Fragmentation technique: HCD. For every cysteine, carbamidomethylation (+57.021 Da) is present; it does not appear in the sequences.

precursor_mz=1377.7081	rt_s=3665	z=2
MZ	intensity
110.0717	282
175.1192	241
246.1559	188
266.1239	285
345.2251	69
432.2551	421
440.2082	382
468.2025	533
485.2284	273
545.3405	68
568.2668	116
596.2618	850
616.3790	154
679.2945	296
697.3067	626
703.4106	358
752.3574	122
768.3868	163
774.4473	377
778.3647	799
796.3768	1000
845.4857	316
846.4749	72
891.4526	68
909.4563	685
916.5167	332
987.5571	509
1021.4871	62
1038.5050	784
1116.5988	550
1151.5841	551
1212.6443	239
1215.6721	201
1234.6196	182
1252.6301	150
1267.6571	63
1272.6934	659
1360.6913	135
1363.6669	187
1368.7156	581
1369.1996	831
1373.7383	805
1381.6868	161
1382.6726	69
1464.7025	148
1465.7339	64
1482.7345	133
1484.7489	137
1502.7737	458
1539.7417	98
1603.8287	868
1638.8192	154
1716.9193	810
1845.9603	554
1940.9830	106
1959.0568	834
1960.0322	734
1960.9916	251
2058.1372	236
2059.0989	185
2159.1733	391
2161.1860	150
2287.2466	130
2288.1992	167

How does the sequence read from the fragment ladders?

Precursor neutral mass is 2753.402 Da (m/z 1377.7081, charge state 2+).

For the y series, read from the C-terminus and start from water plus a proton (19.018):
y1 175.1192: +156.1014 = R
y2 246.1559: +71.0367 = A
y3 345.2251: +99.0692 = V
y4 432.2551: +87.0300 = S
y5 545.3405: +113.0854 = L/I
y6 616.3790: +71.0385 = A
y7 703.4106: +87.0316 = S
y8 774.4473: +71.0367 = A
y9 845.4857: +71.0384 = A
y10 916.5167: +71.0310 = A
y11 987.5571: +71.0404 = A
y12 1116.5988: +129.0417 = E
y13 1215.6721: +99.0733 = V
y14 1272.6934: +57.0213 = G
y15 1373.7383: +101.0449 = T
y16 1502.7737: +129.0354 = E
y17 1603.8287: +101.0550 = T
y18 1716.9193: +113.0906 = L/I
y19 1845.9603: +129.0410 = E
y20 1959.0568: +113.0965 = L/I
y22 2159.1733: +200.1165 = a gap, perhaps L/I + S, or T + V
MH+ exceeds the last y ion by 595.24, corresponding to residues left unassigned

The b series is read from the N-terminus and starts from a proton (1.007):
b 468.2025: +467.1952 = residues left unassigned
b 596.2618: +128.0593 = Q
b 697.3067: +101.0449 = T
b 796.3768: +99.0701 = V
b 909.4563: +113.0795 = L/I
b 1038.5050: +129.0487 = E
b 1151.5841: +113.0791 = L/I
b 1252.6301: +101.0460 = T
b 1381.6868: +129.0567 = E
b 1482.7345: +101.0477 = T
b 1539.7417: +57.0072 = G
b 1638.8192: +99.0775 = V

Result: [467.1952]QTVLELTETGVEAAAASALSVAR, incomplete where a mass is shown. L = Leu or Ile.

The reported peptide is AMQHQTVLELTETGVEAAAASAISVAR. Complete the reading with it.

The gap of 467.1952 is AMQH, calculated 467.195.
Total: 2753.402 Da calculated, 2753.402 Da from the precursor.

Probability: 99%
Labelled peaks: 175.12 -> y1, 246.16 -> y2, 345.23 -> y3, 432.26 -> y4, 545.34 -> y5, 616.38 -> y6, 703.41 -> y7, 774.45 -> y8, 845.49 -> y9, 916.52 -> y10, 987.56 -> y11, 1116.60 -> y12, 1215.67 -> y13, 1272.69 -> y14, 1373.74 -> y15, 1502.77 -> y16, 1603.83 -> y17, 1716.92 -> y18, 1845.96 -> y19, 1959.06 -> y20, 2159.17 -> y22, 1212.64 -> y24^2, 468.20 -> b4, 596.26 -> b5, 697.31 -> b6, 796.38 -> b7, 909.46 -> b8, 1038.51 -> b9, 1151.58 -> b10, 1252.63 -> b11, 1381.69 -> b12, 1482.73 -> b13, 1539.74 -> b14, 1638.82 -> b15, 1267.66 -> y25-H2O^2, 679.29 -> b6-H2O, 778.36 -> b7-H2O, 891.45 -> b8-H2O, 1021.49 -> b9-NH3, 1234.62 -> b11-H2O, 1363.67 -> b12-H2O, 1464.70 -> b13-H2O, 440.21 -> a4, 568.27 -> a5, 768.39 -> a7, 1368.72 -> precursor-H2O^2, 1369.20 -> precursor-NH3^2, 266.12 -> int. QH, 110.07 -> immonium H